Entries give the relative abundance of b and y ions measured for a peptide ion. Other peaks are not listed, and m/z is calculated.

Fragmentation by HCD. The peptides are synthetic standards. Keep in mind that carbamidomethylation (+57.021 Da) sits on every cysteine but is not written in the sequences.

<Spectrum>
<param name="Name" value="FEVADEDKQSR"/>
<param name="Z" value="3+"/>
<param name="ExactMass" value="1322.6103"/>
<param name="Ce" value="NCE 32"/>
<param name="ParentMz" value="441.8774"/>
<moz>175.119 259.656 262.151 277.118 317.169 376.187 381.691 390.210 439.204 474.723 518.305 524.257 588.778 633.331 762.374 877.401 948.438</moz>
<intensity>848 471 1507 3908 918 217 1449 2629 4697 9999 3413 6137 1495 2903 2230 4248 3542</intensity>
<assignment>"y1" "y4++" "y2" "b2" "y5++" "b3" "y6++" "y3" "y7++" "y8++" "y4" "y9++" "y10++" "y5" "y6" "y7" "y8"</assignment>
</Spectrum>

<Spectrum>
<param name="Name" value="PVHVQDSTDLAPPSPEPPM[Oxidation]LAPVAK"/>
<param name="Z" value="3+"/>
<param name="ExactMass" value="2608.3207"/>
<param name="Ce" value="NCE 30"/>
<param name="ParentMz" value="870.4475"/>
<moz>147.113 197.128 218.150 334.187 414.271 421.744 433.256 470.270 485.308 490.228 546.770 561.314 582.288 583.318 626.834 630.815 675.360 676.341 723.887 759.405 842.480 864.421 939.533 979.448 1092.532 1163.569 1165.629 1252.661 1349.713 1446.766</moz>
<intensity>774 568 784 457 1737 204 566 2185 392 1078 242 363 247 449 176 198 615 444 9999 329 355 371 1672 1615 1553 5087 1155 283 950 521</intensity>
<assignment>"y1" "b2" "y2" "b3" "y4" "y8++" "b4" "y9++" "y5" "b9++" "b10++" "b5" "b11++" "y11++" "y12++" "b12++" "y13++" "b6" "y14++" "y15++" "y8" "b8" "y9" "b9" "b10" "b11" "y11" "y12" "y13" "y14"</assignment>
</Spectrum>

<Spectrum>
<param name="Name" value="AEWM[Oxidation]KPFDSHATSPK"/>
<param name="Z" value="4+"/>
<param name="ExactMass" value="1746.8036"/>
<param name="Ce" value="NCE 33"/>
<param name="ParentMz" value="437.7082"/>
<moz>147.113 201.087 244.166 320.674 331.198 364.190 421.704 432.245 495.238 503.282 516.582 543.764 607.812 640.341 681.330 727.373 842.400 989.469 1086.521</moz>
<intensity>4238 4675 5942 2186 1422 5800 723 2365 2668 5756 1758 9999 2632 2190 673 1503 3462 2330 4594</intensity>
<assignment>"y1" "b2" "y2" "y6++" "y3" "y7++" "y8++" "y4" "y9++" "y5" "y13+++" "y10++" "y11++" "y6" "y12++" "y7" "y8" "y9" "y10"</assignment>
</Spectrum>

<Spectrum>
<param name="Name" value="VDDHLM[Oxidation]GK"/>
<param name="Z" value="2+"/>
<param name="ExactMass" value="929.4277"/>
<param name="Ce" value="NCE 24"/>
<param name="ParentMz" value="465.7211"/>
<moz>147.113 204.134 215.103 301.160 330.130 351.170 358.673 416.187 464.254 467.188 580.273 601.313 716.340 727.308 784.329 831.367</moz>
<intensity>638 1340 2871 2230 1100 1603 9833 9999 2378 1565 1305 2113 3425 1062 460 5141</intensity>
<assignment>"y1" "y2" "b2" "y5++" "b3" "y3" "y6++" "y7++" "y4" "b4" "b5" "y5" "y6" "b6" "b7" "y7"</assignment>
</Spectrum>

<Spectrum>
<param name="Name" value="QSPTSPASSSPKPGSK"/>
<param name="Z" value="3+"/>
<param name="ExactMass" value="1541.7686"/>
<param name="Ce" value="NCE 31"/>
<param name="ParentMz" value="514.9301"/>
<moz>147.113 216.098 307.187 350.703 388.219 394.219 437.735 473.254 521.780 565.296 613.367 615.820 664.346 698.839 700.399 707.862 787.431 874.463 945.500 1042.553 1129.585 1230.632</moz>
<intensity>440 1998 407 455 1730 445 873 435 7226 4733 2229 2829 9999 347 981 823 1117 1649 705 1124 276 200</intensity>
<assignment>"y1" "b2" "y6++" "y7++" "y4" "y8++" "y9++" "y10++" "y11++" "y12++" "y6" "y13++" "y14++" "b15++" "y7" "y15++" "y8" "y9" "y10" "y11" "y12" "y13"</assignment>
</Spectrum>

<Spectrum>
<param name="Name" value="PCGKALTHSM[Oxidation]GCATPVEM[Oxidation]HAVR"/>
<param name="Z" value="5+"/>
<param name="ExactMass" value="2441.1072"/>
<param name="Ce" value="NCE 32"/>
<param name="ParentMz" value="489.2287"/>
<moz>175.119 258.091 274.187 315.163 318.832 345.224 367.172 379.684 386.179 429.219 443.207 476.737 477.745 482.283 496.885 514.244 528.269 550.255 578.766 629.319 658.781 758.361 857.430 954.483</moz>
<intensity>1161 1151 658 613 1461 1172 448 580 686 1487 412 373 9999 1423 736 321 992 477 1510 796 2091 2499 1000 488</intensity>
<assignment>"y1" "b2" "y2" "y5++" "y8+++" "y3" "b10+++" "y6++" "b11+++" "y7++" "b4" "b9++" "y8++" "y4" "b14+++" "b5" "y9++" "b10++" "b11++" "y5" "b12++" "y6" "y7" "y8"</assignment>
</Spectrum>

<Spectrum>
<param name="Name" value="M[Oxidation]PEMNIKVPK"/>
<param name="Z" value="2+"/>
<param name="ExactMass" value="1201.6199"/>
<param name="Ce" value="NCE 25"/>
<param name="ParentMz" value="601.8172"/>
<moz>147.113 244.166 245.095 343.234 374.138 479.773 829.496 860.400 958.539 959.469</moz>
<intensity>1770 9999 734 857 852 689 804 696 693 6362</intensity>
<assignment>"y1" "y2" "b2" "y3" "b3" "y8++" "y7" "b7" "y8" "b8"</assignment>
</Spectrum>

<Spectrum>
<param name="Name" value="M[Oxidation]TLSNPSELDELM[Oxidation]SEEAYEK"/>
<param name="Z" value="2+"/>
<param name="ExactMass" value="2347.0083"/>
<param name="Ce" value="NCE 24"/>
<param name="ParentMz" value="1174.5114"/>
<moz>147.113 249.090 276.155 362.174 439.219 449.206 510.256 563.249 639.298 660.302 747.334 768.341 855.373 876.377 893.390 950.412 989.461 993.928 1002.408 1050.470 1104.488 1115.493 1233.530 1244.535 1346.614 1359.562 1472.646 1493.650 1601.689 1688.721 1785.774 1838.767 1899.816 1986.849</moz>
<intensity>596 4753 1838 4089 1878 2203 1871 3940 1638 426 319 762 2278 1466 2590 757 1297 511 2678 1605 536 1837 895 1927 889 4643 3960 450 1371 931 9999 507 1686 1669</intensity>
<assignment>"y1" "b2" "y2" "b3" "y3" "b4" "y4" "b5" "y5" "b6" "b7" "y6" "y7" "b8" "y15++" "y16++" "b9" "y17++" "y8" "y18++" "b10" "y9" "b11" "y10" "b12" "y11" "y12" "b13" "y13" "y14" "y15" "b16" "y16" "y17"</assignment>
</Spectrum>